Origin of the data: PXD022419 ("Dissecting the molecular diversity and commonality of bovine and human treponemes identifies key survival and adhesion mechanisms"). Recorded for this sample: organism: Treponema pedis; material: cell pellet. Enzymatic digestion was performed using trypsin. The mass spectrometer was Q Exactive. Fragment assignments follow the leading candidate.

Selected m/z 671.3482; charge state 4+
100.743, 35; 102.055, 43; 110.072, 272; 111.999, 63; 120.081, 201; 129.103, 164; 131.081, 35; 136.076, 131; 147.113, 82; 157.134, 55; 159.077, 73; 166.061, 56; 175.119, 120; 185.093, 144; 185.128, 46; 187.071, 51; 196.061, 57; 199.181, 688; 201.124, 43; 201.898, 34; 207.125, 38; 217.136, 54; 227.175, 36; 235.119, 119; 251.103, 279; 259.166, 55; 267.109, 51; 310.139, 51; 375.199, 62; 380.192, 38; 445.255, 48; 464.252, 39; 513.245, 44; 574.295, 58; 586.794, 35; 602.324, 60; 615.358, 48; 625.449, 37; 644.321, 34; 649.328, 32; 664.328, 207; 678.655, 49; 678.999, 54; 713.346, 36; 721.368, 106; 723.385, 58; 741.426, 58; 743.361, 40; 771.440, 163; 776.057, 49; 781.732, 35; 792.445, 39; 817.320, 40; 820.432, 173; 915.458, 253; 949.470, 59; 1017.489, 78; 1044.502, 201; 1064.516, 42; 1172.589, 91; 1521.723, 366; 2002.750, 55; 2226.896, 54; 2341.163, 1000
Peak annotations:
y1	175.119
y3	375.199
y5	602.324
y8	915.458
y9	1044.502
y10	1172.589
y10^2	586.794
y11^2	644.321
y13	1521.723
y17^2	1017.489
y17^3	678.655
y20	2341.163
b2	227.175
y6-NH3	713.346
a2	199.181
internal-LA-CO	157.134
internal-EG-CO	159.077
internal-LA	185.128
internal-EG	187.071
internal-PH-CO	207.125
internal-PH	235.119
internal-HE	267.109
internal-DPP	310.139
internal-LHE	380.192
internal-PPLH	445.255
internal-HEFV	513.245
internal-PPLHE	574.295
internal-PPLHEF	721.368
imm E	102.055
imm H	110.072
imm F	120.081
Ranked matches:
  LIDPPLHEFVPHDKEGQQNLAER (99%)
Modified residues: none; Precursor error: +2.8 ppm; Cleavages seen: 11 of 22; Source protein: Pyruvate, phosphate dikinase (ppdK, S6A7V9); Observed mass: 2681.364 Da; Stretches of unproven order: P4-L6, H7-V10, P11-H12, G16-Q18, N19-L20, A21-E22